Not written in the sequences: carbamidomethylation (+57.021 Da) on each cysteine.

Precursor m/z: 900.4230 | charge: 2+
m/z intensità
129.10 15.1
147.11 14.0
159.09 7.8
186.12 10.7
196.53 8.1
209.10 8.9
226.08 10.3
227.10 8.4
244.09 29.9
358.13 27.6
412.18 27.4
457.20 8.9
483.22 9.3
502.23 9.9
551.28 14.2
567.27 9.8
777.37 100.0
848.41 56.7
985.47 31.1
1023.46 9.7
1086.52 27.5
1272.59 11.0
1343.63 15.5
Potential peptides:
1) GGENVAWTHAPEFQEK - 99%
Modified residues: none; Molecular formula: C80H114N22O26; Monoisotopic mass: 1798.8275 Da; Mass error: +2.2 ppm; Matched intensity: 86%; Bonds covered: 10 of 15; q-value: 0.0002; Observed mass: 1798.831 Da
Peak labels: 129.10 = y1-H2O | 147.11 = y1 | 159.09 = Imm-W | 209.10 = int. HA | 226.08 = b3-H2O | 227.10 = int. PE | 244.09 = b3 | 358.13 = b4 | 457.20 = b5 | 502.23 = int. PEFQ | 551.28 = y4 | 777.37 = y6 | 848.41 = y7 | 985.47 = y8 | 1023.46 = b10 | 1086.52 = y9 | 1272.59 = y10 | 1343.63 = y11

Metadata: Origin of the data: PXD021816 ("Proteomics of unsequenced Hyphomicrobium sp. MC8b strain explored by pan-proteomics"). The sample was taken from Hyphomicrobium sp. MC8b. Sample conditions: strain: MC8b; material: cells; medium: mineral minimal medium; time: exponential phase; genome: PRJEB40967. The protease here was trypsin. The instrument used was Q Exactive HF.